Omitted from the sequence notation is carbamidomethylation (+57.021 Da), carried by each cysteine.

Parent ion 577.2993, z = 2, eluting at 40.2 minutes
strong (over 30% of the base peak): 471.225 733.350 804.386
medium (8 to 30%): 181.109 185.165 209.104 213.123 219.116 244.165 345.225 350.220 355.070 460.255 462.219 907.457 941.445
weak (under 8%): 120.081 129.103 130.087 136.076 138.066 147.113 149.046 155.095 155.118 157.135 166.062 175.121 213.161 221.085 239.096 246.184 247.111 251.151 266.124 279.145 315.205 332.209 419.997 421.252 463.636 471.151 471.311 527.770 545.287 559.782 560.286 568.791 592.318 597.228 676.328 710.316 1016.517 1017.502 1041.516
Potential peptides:
1. VIHAGTDDLGR (almost certain, 99%)
PTMs: none
Molecular formula: C48H80N16O17
Calculated monoisotopic mass: 1152.5887 Da
Explained intensity: 73%
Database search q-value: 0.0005
Source protein: Superoxide dismutase [Cu-Zn] (sodC, Q877B5)
Observed mass: 1152.584 Da
Cleavage: one end was not made by the enzyme
Order not shown by the fragments: T6-D7, L9-G10
Marked peaks: 175.121 -> y(1), 345.225 -> y(3), 460.255 -> y(4), 676.328 -> y(6), 733.350 -> y(7), 804.386 -> y(8), 941.445 -> y(9), 471.225 -> y(9)++, 527.770 -> y(10)++, 213.161 -> b(2), 350.220 -> b(3), 421.252 -> b(4), 462.219 -> y(9)-H2O++, 332.209 -> b(3)-H2O, 185.165 -> a(2), 568.791 -> parent-NH3++, 181.109 -> int. HA-CO, 209.104 -> int. HA, 251.151 -> int. IH, 266.124 -> int. HAG

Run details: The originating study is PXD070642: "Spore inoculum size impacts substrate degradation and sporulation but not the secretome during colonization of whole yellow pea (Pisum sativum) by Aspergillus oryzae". Species in the dataset: Lathyrus oleraceus and Aspergillus oryzae RIB40. Recorded for this sample: material: aqueous extract of colonized pea; time: 7 days; medium: whole yellow pea (solid-state fermentation). Proteolytic enzyme: trypsin. The mass spectrometer was Orbitrap Exploris 480.